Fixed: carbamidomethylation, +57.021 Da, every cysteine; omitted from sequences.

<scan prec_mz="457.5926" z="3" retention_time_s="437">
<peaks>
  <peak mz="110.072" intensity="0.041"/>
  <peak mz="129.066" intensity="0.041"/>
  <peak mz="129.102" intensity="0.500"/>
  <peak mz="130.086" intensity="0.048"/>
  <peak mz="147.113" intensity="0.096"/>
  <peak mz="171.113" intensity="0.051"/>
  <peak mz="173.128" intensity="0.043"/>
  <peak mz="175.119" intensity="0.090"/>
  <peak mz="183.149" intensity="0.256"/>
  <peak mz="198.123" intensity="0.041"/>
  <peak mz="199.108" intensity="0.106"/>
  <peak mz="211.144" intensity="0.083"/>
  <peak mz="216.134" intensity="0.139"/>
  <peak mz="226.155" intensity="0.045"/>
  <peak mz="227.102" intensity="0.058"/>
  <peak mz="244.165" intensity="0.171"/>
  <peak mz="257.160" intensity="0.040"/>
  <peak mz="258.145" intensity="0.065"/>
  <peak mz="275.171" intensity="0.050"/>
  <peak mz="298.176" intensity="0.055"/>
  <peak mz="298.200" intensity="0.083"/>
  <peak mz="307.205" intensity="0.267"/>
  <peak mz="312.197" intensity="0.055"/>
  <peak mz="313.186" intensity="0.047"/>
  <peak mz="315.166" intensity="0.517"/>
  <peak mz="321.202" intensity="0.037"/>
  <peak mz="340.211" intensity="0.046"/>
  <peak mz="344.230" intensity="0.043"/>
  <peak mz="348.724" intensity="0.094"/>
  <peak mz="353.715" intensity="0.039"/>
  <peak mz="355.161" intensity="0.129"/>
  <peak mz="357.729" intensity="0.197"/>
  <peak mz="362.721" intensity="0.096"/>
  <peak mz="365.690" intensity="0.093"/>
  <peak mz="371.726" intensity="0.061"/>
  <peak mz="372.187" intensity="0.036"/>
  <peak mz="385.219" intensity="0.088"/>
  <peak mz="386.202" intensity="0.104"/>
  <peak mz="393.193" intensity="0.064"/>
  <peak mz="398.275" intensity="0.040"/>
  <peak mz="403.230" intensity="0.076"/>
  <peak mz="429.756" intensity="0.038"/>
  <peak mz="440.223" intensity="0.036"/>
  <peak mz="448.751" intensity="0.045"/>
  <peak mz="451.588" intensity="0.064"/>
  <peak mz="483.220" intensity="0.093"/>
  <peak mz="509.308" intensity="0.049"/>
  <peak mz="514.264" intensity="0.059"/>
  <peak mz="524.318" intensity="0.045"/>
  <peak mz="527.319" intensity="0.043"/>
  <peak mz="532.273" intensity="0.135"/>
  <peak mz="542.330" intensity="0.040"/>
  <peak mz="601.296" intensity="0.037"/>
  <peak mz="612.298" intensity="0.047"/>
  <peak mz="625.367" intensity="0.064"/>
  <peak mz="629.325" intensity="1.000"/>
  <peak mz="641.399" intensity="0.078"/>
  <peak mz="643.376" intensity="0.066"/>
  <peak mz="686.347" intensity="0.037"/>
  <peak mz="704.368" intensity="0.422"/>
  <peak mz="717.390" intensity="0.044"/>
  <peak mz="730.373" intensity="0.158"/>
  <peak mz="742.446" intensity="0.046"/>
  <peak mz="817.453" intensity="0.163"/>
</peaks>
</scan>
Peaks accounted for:
y(5): 629.325
y(5)^2: 315.166
y(1)-H2O: 129.102
y(6): 730.373
b(2): 216.134
y(4): 532.273
internal PEQ: 355.161
b(2)-NH3: 199.108
y(3)-NH3: 386.202
y(1): 147.113
b(7)-H2O^2: 362.721
y(6)^2: 365.690
internal PEQQ: 483.220
y(3)-H2O: 385.219
b(6): 641.399
y(3): 403.230
y(2)-NH3: 258.145
precursor-H2O^3: 451.588
b(7)^2: 371.726
y(4)-H2O: 514.264
internal PE: 227.102
internal PTV: 298.176
b(6)-H2O^2: 312.197
y(2): 275.171
y(1)-NH3: 130.086
y(5)-NH3: 612.298
b(7): 742.446
internal KP: 226.155
b(5)-H2O: 524.318
b(3): 344.230
b(2)-H2O: 198.123
b(5): 542.330
y(2)-H2O: 257.160
b(6)^2: 321.202
Candidates:
- SKKPTVTPEQQK (confidence 0.99)
Modifications: none | Theoretical neutral mass: 1369.7565 Da | Mass error: -0.4 ppm | Intensity explained: 61% | Cleavages seen: 9 of 11 | Protein: Molecular chaperone (DnaJ superfamily) (A0A0F7SR43) | Residues: 226-237 | Protein's organism: Phaffia rhodozyma

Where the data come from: The biological material was derived from Phaffia rhodozyma. Recorded for this sample: strain: CBS 6938; genotype: wild type; material: cells; time: 12 h culture; extract: K-ε-GG ubiquitin remnant peptide enrichment. The digesting enzyme was trypsin. The peptide ions were fragmented by HCD; the mass spectrometer was Q Exactive HF-X.